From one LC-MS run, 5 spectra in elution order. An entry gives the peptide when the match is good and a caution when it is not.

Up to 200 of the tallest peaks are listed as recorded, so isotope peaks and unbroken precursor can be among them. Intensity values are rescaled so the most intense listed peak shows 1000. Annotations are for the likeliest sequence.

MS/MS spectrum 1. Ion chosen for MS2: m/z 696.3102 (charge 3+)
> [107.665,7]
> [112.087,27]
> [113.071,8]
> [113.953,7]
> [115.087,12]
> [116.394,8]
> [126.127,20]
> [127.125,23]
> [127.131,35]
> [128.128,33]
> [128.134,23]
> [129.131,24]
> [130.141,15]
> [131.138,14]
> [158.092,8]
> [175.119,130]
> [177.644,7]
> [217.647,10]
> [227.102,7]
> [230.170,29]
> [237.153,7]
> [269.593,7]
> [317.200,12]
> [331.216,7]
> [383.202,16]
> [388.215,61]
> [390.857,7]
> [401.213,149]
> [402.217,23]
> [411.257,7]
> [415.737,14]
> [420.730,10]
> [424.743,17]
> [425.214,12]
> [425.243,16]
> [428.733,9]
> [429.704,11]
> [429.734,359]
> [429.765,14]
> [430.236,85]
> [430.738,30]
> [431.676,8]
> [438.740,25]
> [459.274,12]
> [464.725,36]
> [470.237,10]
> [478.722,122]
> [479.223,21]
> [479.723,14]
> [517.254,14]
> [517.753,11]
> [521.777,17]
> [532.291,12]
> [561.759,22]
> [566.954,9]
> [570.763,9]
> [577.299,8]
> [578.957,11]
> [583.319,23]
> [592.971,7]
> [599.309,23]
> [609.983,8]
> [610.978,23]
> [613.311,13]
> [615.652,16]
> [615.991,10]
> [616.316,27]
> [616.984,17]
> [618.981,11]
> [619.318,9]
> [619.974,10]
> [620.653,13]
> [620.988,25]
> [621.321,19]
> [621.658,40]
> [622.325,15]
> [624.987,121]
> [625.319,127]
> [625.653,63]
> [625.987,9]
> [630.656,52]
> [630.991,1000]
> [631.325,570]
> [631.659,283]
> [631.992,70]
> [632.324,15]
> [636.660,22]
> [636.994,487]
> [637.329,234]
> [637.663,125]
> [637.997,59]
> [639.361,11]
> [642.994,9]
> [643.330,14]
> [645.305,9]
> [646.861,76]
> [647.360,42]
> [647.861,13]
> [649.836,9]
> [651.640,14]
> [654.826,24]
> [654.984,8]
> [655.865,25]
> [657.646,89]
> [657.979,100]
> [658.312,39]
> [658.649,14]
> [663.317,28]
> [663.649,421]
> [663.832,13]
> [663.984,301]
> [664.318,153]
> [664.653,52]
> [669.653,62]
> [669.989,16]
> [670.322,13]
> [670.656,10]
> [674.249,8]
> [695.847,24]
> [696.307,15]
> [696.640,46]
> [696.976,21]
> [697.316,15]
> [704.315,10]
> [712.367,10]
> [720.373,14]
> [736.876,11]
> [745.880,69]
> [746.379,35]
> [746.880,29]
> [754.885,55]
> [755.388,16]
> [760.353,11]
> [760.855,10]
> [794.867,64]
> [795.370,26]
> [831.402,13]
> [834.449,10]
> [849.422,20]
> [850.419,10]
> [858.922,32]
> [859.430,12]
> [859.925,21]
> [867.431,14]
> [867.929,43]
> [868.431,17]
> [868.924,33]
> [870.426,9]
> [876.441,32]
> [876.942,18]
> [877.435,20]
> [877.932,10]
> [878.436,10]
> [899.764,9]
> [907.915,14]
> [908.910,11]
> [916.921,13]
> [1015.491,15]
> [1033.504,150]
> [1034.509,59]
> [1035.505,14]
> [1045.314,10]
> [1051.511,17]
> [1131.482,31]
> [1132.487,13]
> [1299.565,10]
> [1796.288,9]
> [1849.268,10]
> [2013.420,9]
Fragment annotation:
175.119  y1 +R
401.213  y3 +PE
1131.482  y9
317.200  b1 +(tmt)-S
532.291  b4 +SAG
388.215  b6++ +SR
478.722  b7++ +T(ph)
570.763  b9++ +PS
760.353  b12++ +HEL
158.092  y1-NH3
383.202  y3-H2O
470.237  y4-H3PO4
583.319  y5-H3PO4
712.367  y6-H3PO4
849.422  y7-H3PO4
425.214  y7-H3PO4++
1033.504  y9-H3PO4
517.254  y9-H3PO4++
429.734  b7-H3PO4++
521.777  b9-H3PO4++
561.759  b9-H2O++
654.826  b11-H3PO4++
794.867  b13-H3PO4++
907.915  b15-H3PO4++
663.649  precursor-H3PO4+++
696.307  precursor+++
112.087  R-NH3 immonium
230.170  tag ion
126.127  tag reporter
127.125  tag reporter
127.131  tag reporter
128.128  tag reporter
128.134  tag reporter
129.131  tag reporter
130.141  tag reporter
131.138  tag reporter
402.217  y3 13C
430.236  b7-H3PO4++ 13C
430.738  b7-H3PO4++ 13C2
479.223  b7++ 13C
479.723  b7++ 13C2
517.753  y9-H3PO4++ 13C
663.984  precursor-H3PO4+++ 13C
664.318  precursor-H3PO4+++ 13C2
664.653  precursor-H3PO4+++ 13C3
760.855  b12++ 13C
795.370  b13-H3PO4++ 13C
850.419  y7-H3PO4 13C
1034.509  y9-H3PO4 13C
1035.505  y9-H3PO4 13C2
1132.487  y9 13C
Interpretation: (tmt)-SSAGSRT(ph)PSHELS(ph)PER [near certain]
Bonds covered: 8 of 15; Precursor neutral mass: 2085.909 Da

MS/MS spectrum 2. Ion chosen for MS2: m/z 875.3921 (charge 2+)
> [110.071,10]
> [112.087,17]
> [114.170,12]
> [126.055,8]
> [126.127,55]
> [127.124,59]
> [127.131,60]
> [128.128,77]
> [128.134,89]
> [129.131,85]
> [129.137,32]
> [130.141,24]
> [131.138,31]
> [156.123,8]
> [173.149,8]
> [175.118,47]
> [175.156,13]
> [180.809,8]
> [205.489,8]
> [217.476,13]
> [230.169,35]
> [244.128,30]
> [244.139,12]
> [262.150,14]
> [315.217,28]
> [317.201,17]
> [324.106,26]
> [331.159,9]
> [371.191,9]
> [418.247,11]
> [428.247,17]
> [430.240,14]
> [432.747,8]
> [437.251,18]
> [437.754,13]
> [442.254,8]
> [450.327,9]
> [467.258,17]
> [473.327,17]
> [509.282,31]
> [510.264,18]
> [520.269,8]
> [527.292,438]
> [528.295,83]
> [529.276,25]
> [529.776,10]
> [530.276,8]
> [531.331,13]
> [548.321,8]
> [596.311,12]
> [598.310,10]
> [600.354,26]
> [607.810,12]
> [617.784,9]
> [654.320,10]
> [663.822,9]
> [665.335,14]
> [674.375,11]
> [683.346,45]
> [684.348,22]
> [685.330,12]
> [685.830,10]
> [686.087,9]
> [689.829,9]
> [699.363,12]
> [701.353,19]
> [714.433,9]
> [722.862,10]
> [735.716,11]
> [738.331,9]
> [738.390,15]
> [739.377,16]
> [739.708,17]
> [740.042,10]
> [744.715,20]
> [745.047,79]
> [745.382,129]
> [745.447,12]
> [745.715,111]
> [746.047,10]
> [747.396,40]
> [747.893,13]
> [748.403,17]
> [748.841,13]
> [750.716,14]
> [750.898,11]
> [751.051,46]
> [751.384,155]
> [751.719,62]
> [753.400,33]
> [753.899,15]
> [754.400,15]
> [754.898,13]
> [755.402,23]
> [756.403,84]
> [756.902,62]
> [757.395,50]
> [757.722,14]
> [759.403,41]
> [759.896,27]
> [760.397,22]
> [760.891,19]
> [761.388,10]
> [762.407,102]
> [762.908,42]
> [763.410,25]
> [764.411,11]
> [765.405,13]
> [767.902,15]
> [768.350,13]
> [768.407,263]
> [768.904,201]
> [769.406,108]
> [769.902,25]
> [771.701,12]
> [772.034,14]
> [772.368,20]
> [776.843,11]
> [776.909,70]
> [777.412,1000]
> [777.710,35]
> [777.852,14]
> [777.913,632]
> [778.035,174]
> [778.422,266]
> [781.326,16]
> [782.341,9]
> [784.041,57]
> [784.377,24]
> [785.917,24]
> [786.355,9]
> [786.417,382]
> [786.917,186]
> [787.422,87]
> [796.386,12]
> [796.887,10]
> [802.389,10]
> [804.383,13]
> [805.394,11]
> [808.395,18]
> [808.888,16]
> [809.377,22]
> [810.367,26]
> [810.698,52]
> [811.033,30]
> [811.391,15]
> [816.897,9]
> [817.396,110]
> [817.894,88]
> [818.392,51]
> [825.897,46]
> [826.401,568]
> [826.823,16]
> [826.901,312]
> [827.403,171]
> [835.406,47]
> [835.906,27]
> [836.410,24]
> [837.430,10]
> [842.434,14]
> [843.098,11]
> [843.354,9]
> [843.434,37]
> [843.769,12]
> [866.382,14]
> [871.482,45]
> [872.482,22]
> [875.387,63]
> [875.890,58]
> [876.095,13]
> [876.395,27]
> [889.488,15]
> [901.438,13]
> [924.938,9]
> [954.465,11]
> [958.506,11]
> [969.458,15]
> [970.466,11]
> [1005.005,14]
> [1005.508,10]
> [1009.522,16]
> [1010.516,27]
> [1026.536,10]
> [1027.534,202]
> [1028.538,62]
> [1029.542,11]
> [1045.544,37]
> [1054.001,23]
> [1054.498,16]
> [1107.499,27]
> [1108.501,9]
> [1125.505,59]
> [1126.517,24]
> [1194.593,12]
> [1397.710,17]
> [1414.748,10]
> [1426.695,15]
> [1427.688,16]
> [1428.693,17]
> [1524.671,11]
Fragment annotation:
175.118  y1 +R
262.150  y2 +S
430.240  y4 +PA
527.292  y5 +P
781.326  y7 +SS(ph)
317.201  b1 +(tmt)-S
418.247  b2 +T
531.331  b3 +L
969.458  b6 +S(ph)RD
244.139  y2-H2O
509.282  y5-H2O
510.264  y5-NH3
596.311  y6-H3PO4
683.346  y7-H3PO4
954.465  y9-H3PO4
617.784  y11-H3PO4++
600.354  b4-H3PO4
871.482  b6-H3PO4
958.506  b7-H3PO4
1125.505  b8-H3PO4
826.401  precursor-H3PO4++
866.382  precursor-H2O++
875.387  precursor++
112.087  R-NH3 immonium
230.169  tag ion
126.127  tag reporter
127.124  tag reporter
127.131  tag reporter
128.128  tag reporter
128.134  tag reporter
129.131  tag reporter
129.137  tag reporter
130.141  tag reporter
131.138  tag reporter
528.295  y5 13C
684.348  y7-H3PO4 13C
826.901  precursor-H3PO4++ 13C
827.403  precursor-H3PO4++ 13C2
872.482  b6-H3PO4 13C
875.890  precursor++ 13C
876.395  precursor++ 13C2
970.466  b6 13C
1126.517  b8-H3PO4 13C
Interpretation: (tmt)-STLS(ph)RDSS(ph)PPASR [very likely]; (tmt)-ST(ph)LSRDSS(ph)PPASR [long shot]
Positional isomers that this scan does not fully resolve.
Bonds covered: 8 of 12; Precursor neutral mass: 1748.770 Da

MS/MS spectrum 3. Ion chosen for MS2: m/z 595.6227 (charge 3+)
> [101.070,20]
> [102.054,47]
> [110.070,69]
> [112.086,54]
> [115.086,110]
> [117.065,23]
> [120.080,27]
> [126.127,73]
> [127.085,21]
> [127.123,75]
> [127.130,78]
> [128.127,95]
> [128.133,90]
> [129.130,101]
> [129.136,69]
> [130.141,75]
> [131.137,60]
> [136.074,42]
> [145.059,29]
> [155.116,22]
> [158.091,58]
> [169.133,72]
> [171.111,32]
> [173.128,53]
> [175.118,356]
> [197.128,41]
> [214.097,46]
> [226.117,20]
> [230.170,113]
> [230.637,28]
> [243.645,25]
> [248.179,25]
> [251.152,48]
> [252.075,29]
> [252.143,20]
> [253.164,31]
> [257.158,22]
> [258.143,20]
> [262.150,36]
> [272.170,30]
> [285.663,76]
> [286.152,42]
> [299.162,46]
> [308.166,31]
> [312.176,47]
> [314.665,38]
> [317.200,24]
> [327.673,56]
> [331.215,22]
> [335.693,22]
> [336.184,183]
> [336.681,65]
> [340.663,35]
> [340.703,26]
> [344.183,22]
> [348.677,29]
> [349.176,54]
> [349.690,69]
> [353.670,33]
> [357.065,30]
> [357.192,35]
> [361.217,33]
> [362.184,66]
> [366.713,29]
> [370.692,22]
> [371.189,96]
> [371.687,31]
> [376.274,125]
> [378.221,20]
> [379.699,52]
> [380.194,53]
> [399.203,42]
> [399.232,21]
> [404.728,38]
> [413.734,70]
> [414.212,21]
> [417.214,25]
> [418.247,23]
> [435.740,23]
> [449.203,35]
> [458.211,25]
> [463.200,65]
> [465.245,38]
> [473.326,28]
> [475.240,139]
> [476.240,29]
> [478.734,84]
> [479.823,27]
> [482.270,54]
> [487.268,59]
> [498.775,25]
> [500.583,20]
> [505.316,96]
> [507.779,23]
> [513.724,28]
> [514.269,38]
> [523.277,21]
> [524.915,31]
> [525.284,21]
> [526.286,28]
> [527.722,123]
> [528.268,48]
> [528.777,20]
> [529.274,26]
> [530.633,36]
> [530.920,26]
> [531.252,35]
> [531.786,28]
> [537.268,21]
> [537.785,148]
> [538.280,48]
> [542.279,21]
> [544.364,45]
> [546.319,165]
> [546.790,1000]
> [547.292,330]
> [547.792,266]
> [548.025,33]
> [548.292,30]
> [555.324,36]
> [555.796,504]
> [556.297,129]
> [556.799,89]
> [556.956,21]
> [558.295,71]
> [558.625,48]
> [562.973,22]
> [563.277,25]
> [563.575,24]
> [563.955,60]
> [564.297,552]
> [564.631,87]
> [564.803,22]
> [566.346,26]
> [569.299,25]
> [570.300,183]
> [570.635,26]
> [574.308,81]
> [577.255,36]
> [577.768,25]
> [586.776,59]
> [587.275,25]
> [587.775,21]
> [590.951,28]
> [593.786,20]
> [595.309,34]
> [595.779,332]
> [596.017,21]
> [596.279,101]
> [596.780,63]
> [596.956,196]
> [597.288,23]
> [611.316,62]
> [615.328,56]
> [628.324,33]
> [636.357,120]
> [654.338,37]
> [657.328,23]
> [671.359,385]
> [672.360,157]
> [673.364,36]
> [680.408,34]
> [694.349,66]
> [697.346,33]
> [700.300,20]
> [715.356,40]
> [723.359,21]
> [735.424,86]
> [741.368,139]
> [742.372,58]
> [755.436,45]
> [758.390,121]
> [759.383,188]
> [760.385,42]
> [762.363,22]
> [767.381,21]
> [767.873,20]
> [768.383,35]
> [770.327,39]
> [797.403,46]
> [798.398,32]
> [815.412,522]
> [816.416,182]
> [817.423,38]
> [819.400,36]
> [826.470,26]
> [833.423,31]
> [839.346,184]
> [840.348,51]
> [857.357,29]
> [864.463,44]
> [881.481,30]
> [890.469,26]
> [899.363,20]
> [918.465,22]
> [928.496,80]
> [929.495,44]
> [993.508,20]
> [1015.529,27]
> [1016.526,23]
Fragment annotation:
175.118  y1 +R
312.176  y2 +H
475.240  y3 +Y
574.308  y4 +V
671.359  y5 +P
336.184  y5++
758.390  y6 +S
379.699  y6++
815.412  y7 +G
928.496  y8 +I
1015.529  y9 +S
770.327  b5
857.357  b6 +S
158.091  y1-NH3
458.211  y3-NH3
556.297  y4-H2O
654.338  y5-NH3
327.673  y5-NH3++
741.368  y6-NH3
370.692  y6-H2O++
371.189  y6-NH3++
797.403  y7-H2O
399.203  y7-H2O++
528.268  y10-NH3++
487.268  b3-H3PO4
615.328  b4-H3PO4
759.383  b6-H3PO4
839.346  b6-H2O
258.143  int GSI
101.070  Q immonium
110.070  H immonium
112.086  R-NH3 immonium
136.074  Y immonium
230.170  tag ion
126.127  tag reporter
127.123  tag reporter
127.130  tag reporter
128.127  tag reporter
128.133  tag reporter
129.130  tag reporter
129.136  tag reporter
130.141  tag reporter
131.137  tag reporter
371.687  y6-NH3++ 13C
476.240  y3 13C
672.360  y5 13C
673.364  y5 13C2
742.372  y6-NH3 13C
760.385  b6-H3PO4 13C
816.416  y7 13C
817.423  y7 13C2
840.348  b6-H2O 13C
929.495  y8 13C
1016.526  y9 13C
Interpretation: (tmt)-S(ph)TSQGSIGSPVYHR [toss-up]; (tmt)-STS(ph)QGSIGSPVYHR [long shot]; (tmt)-ST(ph)SQGSIGSPVYHR [long shot]
Positional isomers that this scan does not fully resolve.
Precursor neutral mass: 1783.846 Da

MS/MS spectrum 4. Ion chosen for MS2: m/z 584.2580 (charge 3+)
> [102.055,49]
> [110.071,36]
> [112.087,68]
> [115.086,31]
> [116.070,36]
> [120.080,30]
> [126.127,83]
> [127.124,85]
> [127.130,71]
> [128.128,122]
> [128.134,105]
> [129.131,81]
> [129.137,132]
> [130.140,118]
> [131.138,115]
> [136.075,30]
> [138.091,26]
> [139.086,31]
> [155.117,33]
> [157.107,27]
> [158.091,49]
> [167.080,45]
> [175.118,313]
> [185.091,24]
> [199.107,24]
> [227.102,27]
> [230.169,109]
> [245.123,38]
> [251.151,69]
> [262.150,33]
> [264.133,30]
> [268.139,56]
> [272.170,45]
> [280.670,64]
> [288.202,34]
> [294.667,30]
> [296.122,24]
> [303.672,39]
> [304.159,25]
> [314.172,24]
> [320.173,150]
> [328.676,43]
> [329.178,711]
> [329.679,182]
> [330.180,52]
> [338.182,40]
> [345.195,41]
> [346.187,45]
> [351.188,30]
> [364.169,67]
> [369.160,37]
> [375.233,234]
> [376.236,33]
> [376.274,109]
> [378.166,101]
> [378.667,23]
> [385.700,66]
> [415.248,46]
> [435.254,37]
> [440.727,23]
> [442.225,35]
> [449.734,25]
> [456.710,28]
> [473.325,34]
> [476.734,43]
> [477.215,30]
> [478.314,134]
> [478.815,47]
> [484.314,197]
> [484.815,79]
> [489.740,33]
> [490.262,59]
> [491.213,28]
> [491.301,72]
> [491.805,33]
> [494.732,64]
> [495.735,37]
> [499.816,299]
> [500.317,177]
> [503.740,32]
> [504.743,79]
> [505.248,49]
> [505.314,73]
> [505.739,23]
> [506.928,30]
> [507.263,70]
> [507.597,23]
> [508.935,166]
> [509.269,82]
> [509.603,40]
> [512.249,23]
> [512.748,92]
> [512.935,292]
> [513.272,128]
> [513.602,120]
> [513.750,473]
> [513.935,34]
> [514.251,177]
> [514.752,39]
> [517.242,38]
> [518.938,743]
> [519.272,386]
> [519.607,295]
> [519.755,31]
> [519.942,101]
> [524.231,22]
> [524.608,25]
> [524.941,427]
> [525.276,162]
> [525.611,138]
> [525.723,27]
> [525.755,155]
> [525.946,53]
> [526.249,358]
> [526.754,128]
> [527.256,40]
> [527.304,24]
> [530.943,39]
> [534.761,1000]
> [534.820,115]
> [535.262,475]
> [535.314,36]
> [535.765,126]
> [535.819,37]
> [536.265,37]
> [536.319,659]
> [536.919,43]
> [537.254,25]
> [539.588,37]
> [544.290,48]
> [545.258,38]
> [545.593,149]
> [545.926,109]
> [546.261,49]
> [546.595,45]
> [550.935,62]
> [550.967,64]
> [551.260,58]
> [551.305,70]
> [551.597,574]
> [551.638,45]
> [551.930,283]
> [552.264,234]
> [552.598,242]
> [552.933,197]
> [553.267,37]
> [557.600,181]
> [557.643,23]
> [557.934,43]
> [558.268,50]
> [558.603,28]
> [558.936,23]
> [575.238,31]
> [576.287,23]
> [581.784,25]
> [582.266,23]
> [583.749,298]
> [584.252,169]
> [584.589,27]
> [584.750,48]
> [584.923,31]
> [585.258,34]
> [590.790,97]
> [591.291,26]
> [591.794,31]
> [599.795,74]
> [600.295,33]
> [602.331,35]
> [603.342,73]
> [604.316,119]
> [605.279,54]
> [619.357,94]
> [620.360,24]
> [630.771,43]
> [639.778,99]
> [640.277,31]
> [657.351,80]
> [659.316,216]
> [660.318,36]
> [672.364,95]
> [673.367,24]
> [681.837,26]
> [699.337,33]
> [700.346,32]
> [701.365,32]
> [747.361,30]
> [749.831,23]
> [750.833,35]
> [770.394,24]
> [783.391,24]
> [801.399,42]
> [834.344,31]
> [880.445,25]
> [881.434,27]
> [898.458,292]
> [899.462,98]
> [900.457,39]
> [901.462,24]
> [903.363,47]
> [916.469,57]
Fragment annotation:
175.118  y1 +R
262.150  y2 +S
375.233  y3 +L
490.262  y4 +D
603.342  y5 +L
345.195  b1 +(tmt)-D
251.151  b2++ +R
294.667  b3++ +S
378.166  b4++ +S(ph)
491.213  b6++ +PE
157.107  y1-H2O
158.091  y1-NH3
245.123  y2-NH3
672.364  y6-H3PO4
801.399  y7-H3PO4
898.458  y8-H3PO4
449.734  y8-H3PO4++
657.351  b4-H3PO4
329.178  b4-H3PO4++
369.160  b4-H2O++
442.225  b6-H3PO4++
525.723  b7-H3PO4++
582.266  b8-H3PO4++
639.778  b9-H3PO4++
551.597  precursor-H3PO4+++
584.252  precursor+++
102.055  E immonium
112.087  R-NH3 immonium
230.169  tag ion
126.127  tag reporter
127.124  tag reporter
127.130  tag reporter
128.128  tag reporter
128.134  tag reporter
129.131  tag reporter
129.137  tag reporter
130.140  tag reporter
131.138  tag reporter
329.679  b4-H3PO4++ 13C
330.180  b4-H3PO4++ 13C2
376.236  y3 13C
378.667  b4++ 13C
551.930  precursor-H3PO4+++ 13C
552.264  precursor-H3PO4+++ 13C2
552.598  precursor-H3PO4+++ 13C3
584.589  precursor+++ 13C
584.923  precursor+++ 13C2
585.258  precursor+++ 13C3
640.277  b9-H3PO4++ 13C
673.367  y6-H3PO4 13C
899.462  y8-H3PO4 13C
Interpretation: (tmt)-DRSS(ph)PES(ph)LDLSR [very likely]; (tmt)-DRS(ph)SPES(ph)LDLSR [long shot]
Positional isomers that this scan does not fully resolve.
Bonds covered: 10 of 11; Precursor neutral mass: 1749.752 Da

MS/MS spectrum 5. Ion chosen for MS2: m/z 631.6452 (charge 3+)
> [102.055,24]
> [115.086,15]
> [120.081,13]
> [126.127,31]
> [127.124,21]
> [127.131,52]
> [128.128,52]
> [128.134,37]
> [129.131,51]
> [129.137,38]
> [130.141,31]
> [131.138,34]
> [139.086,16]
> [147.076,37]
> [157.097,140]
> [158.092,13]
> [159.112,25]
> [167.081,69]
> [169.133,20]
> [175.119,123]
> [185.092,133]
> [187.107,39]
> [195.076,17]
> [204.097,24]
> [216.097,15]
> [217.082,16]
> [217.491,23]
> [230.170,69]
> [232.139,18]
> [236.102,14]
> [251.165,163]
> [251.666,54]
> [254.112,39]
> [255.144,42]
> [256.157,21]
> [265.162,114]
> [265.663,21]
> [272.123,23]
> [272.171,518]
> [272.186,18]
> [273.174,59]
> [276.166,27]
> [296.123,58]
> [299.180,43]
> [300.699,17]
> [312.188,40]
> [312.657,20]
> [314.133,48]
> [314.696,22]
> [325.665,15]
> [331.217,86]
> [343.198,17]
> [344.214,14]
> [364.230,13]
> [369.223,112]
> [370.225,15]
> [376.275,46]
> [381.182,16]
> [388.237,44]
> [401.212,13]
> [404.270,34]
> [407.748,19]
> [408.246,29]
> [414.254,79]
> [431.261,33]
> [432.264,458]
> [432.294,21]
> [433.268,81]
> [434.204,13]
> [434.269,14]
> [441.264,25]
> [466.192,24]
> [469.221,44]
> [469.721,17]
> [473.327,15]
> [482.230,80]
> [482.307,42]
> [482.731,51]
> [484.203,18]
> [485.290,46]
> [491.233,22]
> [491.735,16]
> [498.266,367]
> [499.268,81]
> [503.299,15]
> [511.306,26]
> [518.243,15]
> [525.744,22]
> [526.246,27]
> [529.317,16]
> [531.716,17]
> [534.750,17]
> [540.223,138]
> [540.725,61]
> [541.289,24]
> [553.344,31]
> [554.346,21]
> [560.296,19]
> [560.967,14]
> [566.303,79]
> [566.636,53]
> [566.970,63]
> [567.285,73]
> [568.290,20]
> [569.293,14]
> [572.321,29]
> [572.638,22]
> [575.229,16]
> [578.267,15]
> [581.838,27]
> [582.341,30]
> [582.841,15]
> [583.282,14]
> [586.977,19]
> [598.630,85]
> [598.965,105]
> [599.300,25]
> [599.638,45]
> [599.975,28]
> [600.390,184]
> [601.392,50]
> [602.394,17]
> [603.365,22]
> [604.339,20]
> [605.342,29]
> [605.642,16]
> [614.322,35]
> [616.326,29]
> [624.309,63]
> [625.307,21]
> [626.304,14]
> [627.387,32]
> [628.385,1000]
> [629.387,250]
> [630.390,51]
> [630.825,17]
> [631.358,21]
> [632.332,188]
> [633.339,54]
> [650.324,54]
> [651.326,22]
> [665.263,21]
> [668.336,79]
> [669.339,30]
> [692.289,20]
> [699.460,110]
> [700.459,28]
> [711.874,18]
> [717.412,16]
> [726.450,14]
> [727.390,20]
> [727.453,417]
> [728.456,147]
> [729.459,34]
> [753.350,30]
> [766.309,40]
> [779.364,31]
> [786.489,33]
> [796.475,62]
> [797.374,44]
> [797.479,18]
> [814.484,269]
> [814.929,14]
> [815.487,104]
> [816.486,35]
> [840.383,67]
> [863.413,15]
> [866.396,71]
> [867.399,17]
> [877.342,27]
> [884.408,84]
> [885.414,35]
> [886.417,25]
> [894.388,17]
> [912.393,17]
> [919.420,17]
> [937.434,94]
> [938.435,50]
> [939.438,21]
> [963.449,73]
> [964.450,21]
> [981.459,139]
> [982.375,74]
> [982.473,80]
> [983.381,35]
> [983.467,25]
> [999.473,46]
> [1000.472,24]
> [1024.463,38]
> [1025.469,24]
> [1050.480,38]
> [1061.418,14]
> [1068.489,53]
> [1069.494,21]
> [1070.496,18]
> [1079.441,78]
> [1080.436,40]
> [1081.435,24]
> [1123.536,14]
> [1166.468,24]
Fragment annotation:
175.119  y1 +R
272.171  y2 +P
401.212  y3 +E
498.266  y4 +P
665.263  y5 +S(ph)
766.309  y6 +T
1079.441  y9 +PSE
540.223  y9++
1166.468  y10 +S
331.217  b1 +(tmt)-T
432.264  b2 +T
529.317  b3 +P
628.385  b4 +V
727.453  b5 +V
814.484  b6 +S
158.092  y1-NH3
255.144  y2-NH3
567.285  y5-H3PO4
668.336  y6-H3PO4
797.374  y7-H3PO4
877.342  y7-H2O
884.408  y8-H3PO4
981.459  y9-H3PO4
1061.418  y9-H2O
491.233  y9-H3PO4++
1068.489  y10-H3PO4
534.750  y10-H3PO4++
575.229  y10-NH3++
414.254  b2-H2O
511.306  b3-H2O
796.475  b6-H2O
404.270  a2
600.390  a4
699.460  a5
786.489  a6
157.097  int SP-CO
159.112  int VS-CO
167.081  int SP-H2O
185.092  int SP
187.107  int VS
217.082  int SE
254.112  int SPS-H2O
272.123  int SPS
296.123  int PSE-H2O
314.133  int PSE
102.055  E immonium
230.170  tag ion
126.127  tag reporter
127.124  tag reporter
127.131  tag reporter
128.128  tag reporter
128.134  tag reporter
129.131  tag reporter
129.137  tag reporter
130.141  tag reporter
131.138  tag reporter
273.174  y2 13C
433.268  b2 13C
434.269  b2 13C2
491.735  y9-H3PO4++ 13C
499.268  y4 13C
540.725  y9++ 13C
568.290  y5-H3PO4 13C
569.293  y5-H3PO4 13C2
601.392  a4 13C
602.394  a4 13C2
629.387  b4 13C
630.390  b4 13C2
669.339  y6-H3PO4 13C
700.459  a5 13C
728.456  b5 13C
729.459  b5 13C2
797.479  b6-H2O 13C
815.487  b6 13C
816.486  b6 13C2
885.414  y8-H3PO4 13C
886.417  y8-H3PO4 13C2
1069.494  y10-H3PO4 13C
1070.496  y10-H3PO4 13C2
1080.436  y9 13C
1081.435  y9 13C2
Interpretation: (tmt)-TTPVVSPSETS(ph)PEPR [near certain]
Bonds covered: 12 of 14; Precursor neutral mass: 1891.914 Da

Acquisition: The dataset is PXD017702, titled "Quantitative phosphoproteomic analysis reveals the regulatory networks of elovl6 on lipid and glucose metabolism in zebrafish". The material is from Danio rerio. Proteins were cut into peptides with trypsin. Which instrument and fragmentation? Q Exactive Plus and HCD.